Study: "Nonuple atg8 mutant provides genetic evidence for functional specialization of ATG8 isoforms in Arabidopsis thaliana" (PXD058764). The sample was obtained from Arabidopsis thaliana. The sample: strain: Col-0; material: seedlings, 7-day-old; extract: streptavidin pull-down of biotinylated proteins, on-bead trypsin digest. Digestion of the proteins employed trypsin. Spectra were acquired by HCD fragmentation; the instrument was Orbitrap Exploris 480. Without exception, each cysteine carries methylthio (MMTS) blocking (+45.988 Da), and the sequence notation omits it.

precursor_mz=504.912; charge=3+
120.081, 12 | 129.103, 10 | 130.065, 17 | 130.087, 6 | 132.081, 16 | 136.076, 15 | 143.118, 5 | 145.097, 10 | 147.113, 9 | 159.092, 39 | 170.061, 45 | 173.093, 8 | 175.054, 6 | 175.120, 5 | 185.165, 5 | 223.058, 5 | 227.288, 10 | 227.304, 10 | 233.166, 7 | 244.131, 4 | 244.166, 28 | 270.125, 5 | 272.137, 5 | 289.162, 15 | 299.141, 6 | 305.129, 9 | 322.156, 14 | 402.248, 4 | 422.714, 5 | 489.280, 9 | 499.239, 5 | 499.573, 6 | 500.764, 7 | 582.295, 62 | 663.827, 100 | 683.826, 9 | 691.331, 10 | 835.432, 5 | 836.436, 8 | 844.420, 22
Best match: WYYRPEESIGGR
P(correct): 0.75
Also possible: WYYRPEESLGGR 0.25
Precursor neutral mass: 1511.714 Da
Peak labels (best match):
* 136.076 = Y immonium
* 159.092 = W immonium
* 175.120 = y1
* 272.137 = y3-NH3
* 289.162 = y3
* 322.156 = a2
* 402.248 = y4
* 422.714 = y8(2+)
* 489.280 = y5
* 499.239 = parent-NH3(3+)
* 499.573 = parent-NH3(3+)+i
* 500.764 = y9(2+)
* 582.295 = y10(2+)
* 663.827 = y11(2+)
* 844.420 = y8